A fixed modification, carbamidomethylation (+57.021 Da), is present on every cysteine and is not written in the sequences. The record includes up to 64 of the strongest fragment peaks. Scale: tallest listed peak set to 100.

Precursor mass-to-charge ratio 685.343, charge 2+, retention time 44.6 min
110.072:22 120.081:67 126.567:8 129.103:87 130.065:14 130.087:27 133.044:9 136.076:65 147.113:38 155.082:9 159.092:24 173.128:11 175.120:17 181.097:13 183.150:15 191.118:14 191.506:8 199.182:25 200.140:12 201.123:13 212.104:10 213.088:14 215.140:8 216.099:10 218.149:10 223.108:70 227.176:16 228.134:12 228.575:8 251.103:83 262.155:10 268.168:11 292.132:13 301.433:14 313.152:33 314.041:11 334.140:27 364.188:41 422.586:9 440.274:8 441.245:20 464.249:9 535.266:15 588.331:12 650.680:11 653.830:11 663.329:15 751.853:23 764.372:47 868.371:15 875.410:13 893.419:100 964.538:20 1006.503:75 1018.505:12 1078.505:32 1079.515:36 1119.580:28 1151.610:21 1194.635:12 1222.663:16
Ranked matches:
- SYLIETQCLSR, 99%
Mods: only the fixed ones; Backbone bonds with an ion: 8 of 10; Protein match: Caveolin (cav3, Q6YLH7); Measured neutral mass: 1368.671 Da; Order not shown by the fragments: S1-Y2, C8-L9
Interpreted peaks: y1 +R 175.120; y2 +S 262.155; y4 +CL 535.266; y5 +Q 663.329; y6 +T 764.372; y7 +E 893.419; y8 +I 1006.503; y9 +L 1119.580; b2 +SY 251.103; b3 +L 364.188; y7-H2O 875.410; a2 223.108; imm(C(cam)) 133.044; imm(Y) 136.076

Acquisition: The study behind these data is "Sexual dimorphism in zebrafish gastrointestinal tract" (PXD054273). Species: Danio rerio. The digestion used trypsin. Fragmentation: HCD; instrument: Q Exactive HF.